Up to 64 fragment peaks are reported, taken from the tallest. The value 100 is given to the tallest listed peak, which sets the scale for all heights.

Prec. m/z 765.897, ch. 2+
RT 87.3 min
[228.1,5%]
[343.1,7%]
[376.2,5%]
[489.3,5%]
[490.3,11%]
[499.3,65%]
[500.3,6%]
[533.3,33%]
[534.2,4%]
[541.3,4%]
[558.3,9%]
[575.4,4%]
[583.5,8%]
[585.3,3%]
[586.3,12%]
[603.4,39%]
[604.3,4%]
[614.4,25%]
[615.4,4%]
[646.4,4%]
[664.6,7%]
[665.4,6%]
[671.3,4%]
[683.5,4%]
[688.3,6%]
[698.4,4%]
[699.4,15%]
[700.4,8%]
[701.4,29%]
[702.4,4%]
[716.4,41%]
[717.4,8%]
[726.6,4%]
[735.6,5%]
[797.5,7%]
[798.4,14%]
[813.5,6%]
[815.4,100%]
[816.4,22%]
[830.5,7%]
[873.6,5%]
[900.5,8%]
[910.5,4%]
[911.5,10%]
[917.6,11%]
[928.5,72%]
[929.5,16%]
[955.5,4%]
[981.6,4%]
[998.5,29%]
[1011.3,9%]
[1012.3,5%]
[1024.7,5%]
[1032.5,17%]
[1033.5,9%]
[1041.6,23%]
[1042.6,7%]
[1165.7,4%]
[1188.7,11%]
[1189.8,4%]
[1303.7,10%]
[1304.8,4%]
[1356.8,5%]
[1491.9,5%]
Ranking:
1. NLDFLINSDPNLR - very strong, 99%
Modifications: none | Elemental formula: C67H107N19O22 | Calculated mass: 1529.7838 Da | Intensity explained: 79% | Backbone bonds with an ion: 9 of 12 | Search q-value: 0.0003 | Taxon: Mesomycoplasma hyopneumoniae | Measured neutral mass: 1529.779 Da
Fragment ions:
228.1	b2
343.1	b3
490.3	b4
499.3	y4
500.3	y4 M+1
575.4	a5
585.3	b5-H2O
586.3	b5-NH3
603.4	b5
604.3	b5 M+1
614.4	y5
615.4	y5 M+1
683.5	y6-H2O
698.4	b6-H2O
699.4	b6-NH3
700.4	b6-NH3 M+1
701.4	y6
702.4	y6 M+1
716.4	b6
717.4	b6 M+1
797.5	y7-H2O
798.4	y7-NH3
813.5	b7-NH3
815.4	y7
816.4	y7 M+1
830.5	b7
900.5	b8-NH3
910.5	y8-H2O
911.5	y8-NH3
917.6	b8
928.5	y8
929.5	y8 M+1
1032.5	b9
1033.5	b9 M+1
1041.6	y9
1042.6	y9 M+1
1188.7	y10
1189.8	y10 M+1
1303.7	y11
1304.8	y11 M+1
1356.8	b12

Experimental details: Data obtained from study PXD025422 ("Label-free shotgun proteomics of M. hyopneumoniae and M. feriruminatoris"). Species listed for the study: Mesomycoplasma hyopneumoniae 232 and Mycoplasma feriruminatoris. Conditions of this sample: strain: 232; material: cells; medium: Hayflick medium without glucose with 0.5% sodium pyruvate; time: 48 h growth. The protease here was trypsin. Peptides were fragmented with CID and the spectra were recorded on LTQ Orbitrap Velos. Expect fragment mass errors of up to 0.5 m/z.